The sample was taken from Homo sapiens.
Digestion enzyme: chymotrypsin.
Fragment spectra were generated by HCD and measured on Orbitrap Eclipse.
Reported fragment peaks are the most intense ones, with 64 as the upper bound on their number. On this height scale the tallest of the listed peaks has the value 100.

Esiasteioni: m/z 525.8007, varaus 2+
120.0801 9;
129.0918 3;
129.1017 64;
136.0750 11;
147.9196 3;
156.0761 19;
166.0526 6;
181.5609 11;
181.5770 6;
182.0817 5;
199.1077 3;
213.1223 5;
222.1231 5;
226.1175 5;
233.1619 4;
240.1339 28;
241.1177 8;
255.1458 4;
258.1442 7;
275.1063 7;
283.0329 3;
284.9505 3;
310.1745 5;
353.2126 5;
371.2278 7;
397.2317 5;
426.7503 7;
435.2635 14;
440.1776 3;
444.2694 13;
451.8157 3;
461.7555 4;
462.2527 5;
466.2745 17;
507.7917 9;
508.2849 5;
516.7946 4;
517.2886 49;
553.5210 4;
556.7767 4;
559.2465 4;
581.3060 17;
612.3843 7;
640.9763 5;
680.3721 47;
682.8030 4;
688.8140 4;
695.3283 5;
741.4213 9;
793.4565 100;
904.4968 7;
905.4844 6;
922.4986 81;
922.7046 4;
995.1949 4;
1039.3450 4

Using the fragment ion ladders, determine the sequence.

The uncharged mass of the precursor at m/z 525.8007 (2+) is 1049.587 Da.

y ions, from the C-terminus, starting at water plus a proton (19.018):
y1 182.0817: +163.0639 = Y
y2 310.1745: +128.0928 = K
y3 466.2745: +156.1000 = R
y4 581.3060: +115.0315 = D
y5 680.3721: +99.0661 = V
y6 793.4565: +113.0844 = L/I
y7 922.4986: +129.0421 = E
Mass difference, last y ion to MH+: 128.10 = K

Reading the b ions from the N-terminus, with a proton (1.007) as the start:
b2 258.1442: +257.1369 = a gap that fits E + K, or R + T (order open)
b3 371.2278: +113.0836 = L/I
b 741.4213: +370.1935 = residues left unassigned
MH+ less water exceeds the last b ion by 291.16, corresponding to a gap that fits K + Y (order open)

Spectrum assigned to KEIVDRKY (calc. 1049.587 Da). Telling L from I takes more than these masses.

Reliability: almost certain, 99%
Ion assignments: [(182.0817, "y1"), (310.1745, "y2"), (466.2745, "y3"), (581.3060, "y4"), (680.3721, "y5"), (793.4565, "y6"), (397.2317, "y6^2"), (922.4986, "y7"), (461.7555, "y7^2"), (258.1442, "b2"), (371.2278, "b3"), (741.4213, "b6"), (435.2635, "b7^2"), (904.4968, "y7-H2O"), (905.4844, "y7-NH3"), (240.1339, "b2-H2O"), (241.1177, "b2-NH3"), (353.2126, "b3-H2O"), (426.7503, "b7-NH3^2"), (516.7946, "prec-H2O^2"), (517.2886, "prec-NH3^2"), (136.0750, "imm(Y)"), (462.2527, "y7^2 M+1")]